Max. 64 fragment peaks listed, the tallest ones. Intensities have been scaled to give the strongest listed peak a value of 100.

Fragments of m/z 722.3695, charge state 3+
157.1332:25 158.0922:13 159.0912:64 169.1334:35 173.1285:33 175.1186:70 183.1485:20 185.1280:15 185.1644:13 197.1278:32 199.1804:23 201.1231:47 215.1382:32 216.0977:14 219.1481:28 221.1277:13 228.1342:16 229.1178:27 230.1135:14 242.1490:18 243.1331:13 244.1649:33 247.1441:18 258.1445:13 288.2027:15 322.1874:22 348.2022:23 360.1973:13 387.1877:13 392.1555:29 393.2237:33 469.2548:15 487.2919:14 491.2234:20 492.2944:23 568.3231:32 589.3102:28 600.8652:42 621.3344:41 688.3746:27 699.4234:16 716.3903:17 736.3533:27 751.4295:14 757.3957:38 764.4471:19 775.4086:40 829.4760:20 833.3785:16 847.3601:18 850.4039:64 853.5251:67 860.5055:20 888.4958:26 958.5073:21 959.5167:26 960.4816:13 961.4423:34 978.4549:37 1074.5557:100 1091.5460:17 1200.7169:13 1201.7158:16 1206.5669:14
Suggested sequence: GRVFEVSLADLQNDEVAFR (prob. 0.99)
Monoisotopic mass: 2164.0913 Da | Intensity explained: 54% | Bonds covered: 14 of 18 | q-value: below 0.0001 | Source protein: Small ribosomal subunit protein eS1 (RPS3A, P61247) | Location: 64-82 | Species: Homo sapiens | Order taken from the database: G1-E5
Assignments:
  157.1332 internal LA-CO
  158.0922 y1-NH3
  173.1285 internal SL-CO
  175.1186 y1
  185.1280 internal LA
  201.1231 internal SL
  219.1481 internal VF-CO
  229.1178 internal EV
  242.1490 internal LQ
  247.1441 internal VF
  322.1874 y2
  387.1877 internal SLAD
  393.2237 y3
  492.2944 y4
  589.3102 b5
  621.3344 y5
  688.3746 b6
  736.3533 y6
  757.3957 b7-H2O
  775.4086 b7
  833.3785 y7-NH3
  850.4039 y7
  888.4958 b8
  959.5167 b9
  961.4423 y8-NH3
  978.4549 y8
  1074.5557 b10
  1091.5460 y9
  1206.5669 y10

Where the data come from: The sample derives from Homo sapiens. Sample conditions: strain: SW1710; material: cultured cells; genotype: HDAC5 overexpression (lentiviral); health: urothelial carcinoma; medium: DMEM GlutaMAX with 10% fetal calf serum. The enzyme used for digestion was trypsin. Spectra from Q Exactive, fragmentation method HCD.